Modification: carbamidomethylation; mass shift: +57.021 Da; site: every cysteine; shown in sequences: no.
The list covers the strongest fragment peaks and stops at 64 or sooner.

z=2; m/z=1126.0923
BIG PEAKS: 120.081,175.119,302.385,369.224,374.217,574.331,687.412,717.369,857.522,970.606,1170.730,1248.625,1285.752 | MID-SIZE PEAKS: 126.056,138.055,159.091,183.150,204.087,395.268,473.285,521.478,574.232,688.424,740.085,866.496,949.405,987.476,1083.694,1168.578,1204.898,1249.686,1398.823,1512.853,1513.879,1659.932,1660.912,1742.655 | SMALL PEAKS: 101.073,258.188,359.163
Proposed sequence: GNSEGFFNIDSLLGIITVAQR, probability 99%
Error: +2.5 ppm
Share of listed intensity explained: 57%
Bond coverage: 13 of 20
Protein: Protocadherin Fat 2 (Fat2, Q5F226)
Taxon: Mus musculus
Order not shown by the fragments: G1-F6, G14-I15, A19-Q20
Ion assignments:
Q immonium: 101.073
F immonium: 120.081
y(1): 175.119
y(3): 374.217
y(4): 473.285
b(6)-H2O: 574.232
y(5): 574.331
y(6): 687.412
y(6) 13C: 688.424
y(8): 857.522
b(9)-NH3: 949.405
y(9): 970.606
y(10): 1083.694
y(11): 1170.730
y(12): 1285.752
y(13): 1398.823
y(14): 1512.853
y(14) 13C: 1513.879
y(15): 1659.932
y(15) 13C: 1660.912

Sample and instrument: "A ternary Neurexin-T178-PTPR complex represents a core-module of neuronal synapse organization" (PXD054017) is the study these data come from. Species listed for the study: Mus musculus and Rattus norvegicus. Experimental condition: material: brain membrane fraction; treatment: none (input membranes); method: Q Exactive HF-X, HCD top25. Protein digestion was performed with trypsin. Fragmentation type: HCD.